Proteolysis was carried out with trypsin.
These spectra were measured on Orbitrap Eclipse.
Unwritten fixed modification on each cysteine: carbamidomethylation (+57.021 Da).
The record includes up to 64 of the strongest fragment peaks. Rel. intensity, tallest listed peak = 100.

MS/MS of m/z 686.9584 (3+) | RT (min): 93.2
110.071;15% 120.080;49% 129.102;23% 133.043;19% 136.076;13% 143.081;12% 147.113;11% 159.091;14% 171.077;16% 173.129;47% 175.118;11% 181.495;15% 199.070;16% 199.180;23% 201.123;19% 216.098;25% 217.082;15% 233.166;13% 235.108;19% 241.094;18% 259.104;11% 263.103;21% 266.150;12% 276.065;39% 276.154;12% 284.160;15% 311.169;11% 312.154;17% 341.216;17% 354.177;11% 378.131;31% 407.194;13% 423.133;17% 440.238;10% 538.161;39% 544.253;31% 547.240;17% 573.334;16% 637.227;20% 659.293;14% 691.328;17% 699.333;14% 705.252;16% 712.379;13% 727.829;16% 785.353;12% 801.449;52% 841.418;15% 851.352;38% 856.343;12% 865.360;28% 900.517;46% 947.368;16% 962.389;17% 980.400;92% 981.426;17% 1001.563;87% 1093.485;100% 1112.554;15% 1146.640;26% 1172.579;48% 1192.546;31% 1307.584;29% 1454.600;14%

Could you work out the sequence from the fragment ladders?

The uncharged mass of the precursor at m/z 686.9584 (3+) is 2057.853 Da.

The y ladder begins at 19.018 (water plus a proton) and is read from the C-terminus:
y1 147.113: +128.095 = K
y2 276.154: +129.041 = E
y3 407.194: +131.040 = M
y4 544.253: +137.059 = H
y5 691.328: +147.075 = F
y6 851.352: +160.024 = C(+57.02)
y7 980.400: +129.048 = E
y8 1093.485: +113.085 = L/I
y9 1192.546: +99.061 = V
y10 1307.584: +115.038 = D
Remaining mass between the last y ion and MH+: 751.28 = residues left unassigned

Combined: [751.28 Da]DVLECFHMEK. These steps give only the mass of each gap. Any L could be I.

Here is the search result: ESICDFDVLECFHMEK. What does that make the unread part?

ESIC[Carbamidomethyl]DF accounts for the 751.28 gap (calc. 751.285).
Its calculated mass is 2057.853 Da, and the precursor gives 2057.853.

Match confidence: 0.99
Peak identities: 110.07 (imm H), 120.08 (imm F), 129.10 (y1-H2O), 133.04 (imm C(cam)), 147.11 (y1), 199.07 (b2-H2O), 217.08 (b2), 276.15 (y2), 312.15 (b3-H2O), 378.13 (internal-DFD), 407.19 (y3), 423.13 (internal-CDF), 538.16 (internal-CDFD), 544.25 (y4), 547.24 (y8(2+)), 691.33 (y5), 727.83 (y11(2+)), 785.35 (y12(2+)), 851.35 (y6), 856.34 (y13-H2O(2+)), 865.36 (y13(2+)), 962.39 (y7-H2O), 980.40 (y7), 1093.49 (y8), 1192.55 (y9), 1307.58 (y10)